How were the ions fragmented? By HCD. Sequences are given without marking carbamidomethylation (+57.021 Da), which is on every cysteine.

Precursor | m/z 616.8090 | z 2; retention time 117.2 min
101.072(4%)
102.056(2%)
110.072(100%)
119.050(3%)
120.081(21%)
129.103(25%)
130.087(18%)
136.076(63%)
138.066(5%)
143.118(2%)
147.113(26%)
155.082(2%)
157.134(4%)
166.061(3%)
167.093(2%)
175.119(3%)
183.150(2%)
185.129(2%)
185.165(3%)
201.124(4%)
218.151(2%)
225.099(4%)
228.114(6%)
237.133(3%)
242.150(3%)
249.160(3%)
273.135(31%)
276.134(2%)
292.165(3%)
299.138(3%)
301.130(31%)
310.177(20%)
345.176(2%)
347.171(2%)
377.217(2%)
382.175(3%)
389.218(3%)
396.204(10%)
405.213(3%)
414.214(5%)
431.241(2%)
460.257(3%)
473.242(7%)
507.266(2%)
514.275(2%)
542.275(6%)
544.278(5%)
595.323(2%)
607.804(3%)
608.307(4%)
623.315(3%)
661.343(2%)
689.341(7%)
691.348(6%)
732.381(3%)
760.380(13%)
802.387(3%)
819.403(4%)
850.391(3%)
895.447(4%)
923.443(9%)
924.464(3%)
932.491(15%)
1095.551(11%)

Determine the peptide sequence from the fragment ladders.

In neutral form, the 2+ precursor at m/z 616.8090 has a mass of 1231.603 Da.

y series read C-terminus first; origin at water plus a proton (19.018):
y1 147.113: +128.095 = K
y2 310.177: +163.064 = Y
y3 473.242: +163.065 = Y
y4 544.278: +71.036 = A
y5 691.348: +147.070 = F
y6 819.403: +128.055 = Q
y7 932.491: +113.088 = L/I
y8 1095.551: +163.060 = Y
Delta (MH+ - last y): 137.06 = H

b series, read from the N-terminus, starting from a proton (1.007):
b2 301.130: +300.123 = a gap that could be H + Y, or N + W
b3 414.214: +113.084 = L/I
b4 542.275: +128.061 = Q
b5 689.341: +147.066 = F
b6 760.380: +71.039 = A
b7 923.443: +163.063 = Y
MH+ minus water minus the last b ion: 291.16 = a gap that could be K + Y

The peptide matched here is HYLQFAYYK; its mass is calculated as 1231.603 Da. The mass differences alone cannot distinguish L from I.

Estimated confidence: secure, 99%
Fragment annotation:
m/z 101.072: immonium Q
m/z 110.072: immonium H
m/z 120.081: immonium F
m/z 129.103: y1-H2O+
m/z 130.087: y1-NH3+
m/z 136.076: immonium Y
m/z 147.113: y1+
m/z 242.150: internal-LQ
m/z 273.135: a2+
m/z 276.134: internal-QF
m/z 292.165: y2-H2O+
m/z 301.130: b2+
m/z 310.177: y2+
m/z 345.176: b5++
m/z 347.171: internal-QFA
m/z 382.175: internal-FAY
m/z 389.218: internal-LQF
m/z 396.204: b3-H2O+
m/z 405.213: internal-YLQ
m/z 414.214: b3+
m/z 460.257: internal-LQFA
m/z 473.242: y3+
m/z 514.275: a4+
m/z 542.275: b4+
m/z 544.278: y4+
m/z 607.804: parent-H2O++
m/z 661.343: a5+
m/z 689.341: b5+
m/z 691.348: y5+
m/z 732.381: a6+
m/z 760.380: b6+
m/z 819.403: y6+
m/z 895.447: a7+
m/z 923.443: b7+
m/z 932.491: y7+
m/z 1095.551: y8+